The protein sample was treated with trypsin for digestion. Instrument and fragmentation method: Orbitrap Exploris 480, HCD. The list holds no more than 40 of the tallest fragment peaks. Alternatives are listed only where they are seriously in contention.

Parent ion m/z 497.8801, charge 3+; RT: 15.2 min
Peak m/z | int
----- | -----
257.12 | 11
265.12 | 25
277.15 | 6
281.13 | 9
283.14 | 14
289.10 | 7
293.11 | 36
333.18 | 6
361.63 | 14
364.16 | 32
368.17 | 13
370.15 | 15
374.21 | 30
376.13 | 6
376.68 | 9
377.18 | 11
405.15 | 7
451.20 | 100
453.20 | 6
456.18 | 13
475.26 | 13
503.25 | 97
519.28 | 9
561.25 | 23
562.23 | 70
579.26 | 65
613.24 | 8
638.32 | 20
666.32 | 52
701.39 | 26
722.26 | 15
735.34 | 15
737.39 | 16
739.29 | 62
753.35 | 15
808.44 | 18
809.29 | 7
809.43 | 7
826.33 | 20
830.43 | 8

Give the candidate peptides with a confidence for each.
PIYEYSC[+57.0215]QSC[+57.0215]GK
Estimated probability: 99%
Next best: -

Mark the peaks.
265.12  int. YE-28
277.15  int. IY
281.13  y_5-18^2
289.10  int. C[+57.0215]Q
293.11  int. YE
361.63  y_6-17^2
364.16  y_3
370.15  y_6^2
374.21  b_3
376.13  int. SC[+57.0215]Q
405.15  y_7-17^2
451.20  y_4
456.18  int. YEY
475.26  a_4
503.25  b_4
561.25  y_5-18
562.23  y_5-17
579.26  y_5
722.26  y_6-17
735.34  b_6-18
739.29  y_6
753.35  b_6
809.29  y_7-17
826.33  y_7

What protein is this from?
Regulatory protein, FmdB family (MXAN_3699, Q1D637), residues 2 to 13.

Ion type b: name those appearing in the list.
b3, b4 and b6.

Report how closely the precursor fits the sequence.
Computed m/z 497.8796, giving +1.0 ppm error.

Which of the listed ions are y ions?
y3, y4, y5, y6 and y7.